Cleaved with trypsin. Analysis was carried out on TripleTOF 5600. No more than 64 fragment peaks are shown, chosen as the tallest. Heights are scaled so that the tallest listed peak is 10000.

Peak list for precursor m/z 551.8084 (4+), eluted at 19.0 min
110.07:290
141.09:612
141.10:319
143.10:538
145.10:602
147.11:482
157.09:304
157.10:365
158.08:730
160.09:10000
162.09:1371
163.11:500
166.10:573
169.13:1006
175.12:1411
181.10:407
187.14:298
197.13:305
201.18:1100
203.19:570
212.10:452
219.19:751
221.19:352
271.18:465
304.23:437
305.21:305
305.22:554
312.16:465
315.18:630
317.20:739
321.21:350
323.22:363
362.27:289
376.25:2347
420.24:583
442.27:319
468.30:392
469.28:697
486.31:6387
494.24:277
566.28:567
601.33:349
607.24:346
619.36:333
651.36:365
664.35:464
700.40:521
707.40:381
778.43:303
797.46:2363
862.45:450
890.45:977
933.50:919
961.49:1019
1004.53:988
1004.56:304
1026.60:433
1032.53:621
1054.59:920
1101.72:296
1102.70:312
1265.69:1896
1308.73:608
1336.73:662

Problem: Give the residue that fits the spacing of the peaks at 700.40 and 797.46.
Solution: Difference 97.06, in line with proline (P) (residue mass 97.05).

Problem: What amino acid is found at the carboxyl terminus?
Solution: Arginine, R.

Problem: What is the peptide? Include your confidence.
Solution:
  (+304.21)-APEQRPAPNAAPVDPTLR (confident)

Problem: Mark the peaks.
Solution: 175.12 = y1+, 271.18 = y2-NH3+, 305.21 = tag ion, 312.16 = internal PVD, 376.25 = b1+, 468.30 = y4-H2O+, 469.28 = y4-NH3+, 486.31 = y4+, 601.33 = y5+, 651.36 = y13-NH3++, 700.40 = y6+, 797.46 = y7+, 1026.60 = a7+, 1054.59 = b7+, 1265.69 = b9+, 1336.73 = b10+

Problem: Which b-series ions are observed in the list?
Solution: b1, b7, b9 and b10.